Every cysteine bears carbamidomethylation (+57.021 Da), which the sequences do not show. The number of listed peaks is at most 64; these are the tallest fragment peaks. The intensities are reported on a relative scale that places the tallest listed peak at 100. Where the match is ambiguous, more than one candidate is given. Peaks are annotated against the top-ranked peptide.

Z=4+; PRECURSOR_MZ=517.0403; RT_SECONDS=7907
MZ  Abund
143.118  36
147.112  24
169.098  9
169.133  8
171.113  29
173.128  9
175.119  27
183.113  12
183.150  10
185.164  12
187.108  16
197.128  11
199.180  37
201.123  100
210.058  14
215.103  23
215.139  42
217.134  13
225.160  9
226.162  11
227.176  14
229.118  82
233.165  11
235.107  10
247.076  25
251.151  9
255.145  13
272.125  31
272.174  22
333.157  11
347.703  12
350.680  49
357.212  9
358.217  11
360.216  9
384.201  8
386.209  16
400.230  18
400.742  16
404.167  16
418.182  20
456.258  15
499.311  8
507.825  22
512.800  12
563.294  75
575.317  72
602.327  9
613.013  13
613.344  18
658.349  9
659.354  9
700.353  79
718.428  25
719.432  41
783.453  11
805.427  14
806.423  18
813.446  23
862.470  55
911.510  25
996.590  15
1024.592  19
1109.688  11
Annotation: [(201.12, "a2"), (229.12, "b2"), (700.35, "y5"), (563.29, "y4"), (575.32, "y14 3+"), (862.47, "y14 2+"), (350.68, "y5 2+"), (175.12, "y1"), (272.17, "y2"), (400.23, "y3"), (613.34, "y15 3+ M+1"), (805.43, "y13-NH3 2+"), (255.15, "y2-NH3"), (613.01, "y15 3+"), (251.15, "int IH")]
Peptide matches:
* VELPFRLPTAQIHYQPR, almost certain, 99%
PTMs: none
Formula: C96H149N27O24
Theoretical neutral mass: 2064.1269 Da
Source protein: Vitellogenin-6 (vit-6, P18948)
Position in protein: 1303-1319

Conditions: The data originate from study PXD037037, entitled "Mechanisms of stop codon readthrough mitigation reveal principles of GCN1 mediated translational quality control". Species in the dataset: Caenorhabditis elegans and Homo sapiens. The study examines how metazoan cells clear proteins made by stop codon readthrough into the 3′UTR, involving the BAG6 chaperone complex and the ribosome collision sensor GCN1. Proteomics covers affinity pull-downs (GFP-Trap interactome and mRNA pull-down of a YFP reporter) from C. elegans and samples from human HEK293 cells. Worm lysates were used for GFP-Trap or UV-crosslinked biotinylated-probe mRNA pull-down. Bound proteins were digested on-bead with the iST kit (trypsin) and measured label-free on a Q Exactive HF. The enzyme used for digestion was trypsin. Fragmentation was carried out by HCD, with Q Exactive HF as the instrument.